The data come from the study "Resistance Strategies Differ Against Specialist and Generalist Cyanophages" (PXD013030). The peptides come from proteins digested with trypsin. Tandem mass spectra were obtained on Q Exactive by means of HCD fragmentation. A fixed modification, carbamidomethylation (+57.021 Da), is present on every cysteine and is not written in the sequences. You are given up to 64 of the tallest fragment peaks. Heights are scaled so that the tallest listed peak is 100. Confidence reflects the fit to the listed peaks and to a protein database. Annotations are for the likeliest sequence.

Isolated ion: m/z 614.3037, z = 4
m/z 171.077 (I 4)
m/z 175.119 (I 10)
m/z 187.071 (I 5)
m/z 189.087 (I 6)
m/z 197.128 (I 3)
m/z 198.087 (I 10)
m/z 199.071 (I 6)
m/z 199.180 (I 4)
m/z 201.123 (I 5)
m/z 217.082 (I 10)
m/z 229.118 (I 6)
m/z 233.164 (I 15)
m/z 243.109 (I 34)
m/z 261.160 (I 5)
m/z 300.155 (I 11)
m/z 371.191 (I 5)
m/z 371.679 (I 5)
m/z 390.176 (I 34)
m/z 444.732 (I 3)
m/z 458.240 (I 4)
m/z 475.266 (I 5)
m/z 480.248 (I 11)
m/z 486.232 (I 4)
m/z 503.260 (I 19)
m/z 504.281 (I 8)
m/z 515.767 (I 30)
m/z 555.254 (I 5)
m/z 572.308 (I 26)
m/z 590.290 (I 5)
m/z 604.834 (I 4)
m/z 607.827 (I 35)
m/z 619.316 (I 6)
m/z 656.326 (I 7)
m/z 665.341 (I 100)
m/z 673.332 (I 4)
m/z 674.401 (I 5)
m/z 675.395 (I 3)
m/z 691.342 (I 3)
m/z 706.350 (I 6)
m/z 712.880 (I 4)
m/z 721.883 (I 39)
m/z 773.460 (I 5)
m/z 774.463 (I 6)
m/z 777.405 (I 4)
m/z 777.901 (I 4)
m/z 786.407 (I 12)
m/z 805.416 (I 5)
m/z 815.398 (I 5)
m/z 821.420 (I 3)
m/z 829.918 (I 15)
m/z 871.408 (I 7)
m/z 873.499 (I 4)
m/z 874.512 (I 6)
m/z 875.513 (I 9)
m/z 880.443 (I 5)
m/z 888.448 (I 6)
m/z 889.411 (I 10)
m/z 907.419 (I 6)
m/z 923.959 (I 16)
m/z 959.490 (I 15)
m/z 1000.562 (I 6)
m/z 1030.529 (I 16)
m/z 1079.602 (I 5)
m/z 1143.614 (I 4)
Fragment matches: no ion series assigned
Leading candidate: none found
Observed mass: 2453.186 Da